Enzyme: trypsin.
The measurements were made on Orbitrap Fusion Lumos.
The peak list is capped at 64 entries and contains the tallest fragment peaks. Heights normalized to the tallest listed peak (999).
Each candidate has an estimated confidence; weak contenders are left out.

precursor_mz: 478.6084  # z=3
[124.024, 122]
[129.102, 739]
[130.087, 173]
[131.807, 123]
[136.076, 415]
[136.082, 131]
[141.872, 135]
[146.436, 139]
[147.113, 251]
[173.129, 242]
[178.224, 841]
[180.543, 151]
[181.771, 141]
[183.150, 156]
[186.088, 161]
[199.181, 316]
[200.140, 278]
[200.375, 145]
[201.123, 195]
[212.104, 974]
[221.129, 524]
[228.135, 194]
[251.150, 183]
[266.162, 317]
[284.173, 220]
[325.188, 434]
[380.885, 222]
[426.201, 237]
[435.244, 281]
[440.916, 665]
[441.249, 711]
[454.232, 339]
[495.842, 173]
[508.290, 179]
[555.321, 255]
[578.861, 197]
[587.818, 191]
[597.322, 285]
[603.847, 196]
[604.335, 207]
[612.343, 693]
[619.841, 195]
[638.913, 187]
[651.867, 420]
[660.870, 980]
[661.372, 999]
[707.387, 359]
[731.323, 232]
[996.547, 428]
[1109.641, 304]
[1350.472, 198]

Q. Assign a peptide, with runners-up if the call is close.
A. {"IPNLEVNKEIHK": "99%"}

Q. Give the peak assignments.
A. 129.102 is y1-H2O, 130.087 is y1-NH3, 147.113 is y1, 183.150 is a2, 266.162 is y2-H2O, 284.173 is y2, 325.188 is b3, 440.916 is y11+++, 441.249 is y11+++ isotope, 454.232 is int PNLE, 508.290 is y4-H2O, 555.321 is y9++, 612.343 is y10++, 651.867 is y11-H2O++, 660.870 is y11++, 661.372 is y11++ isotope, 996.547 is y8, 1109.641 is y9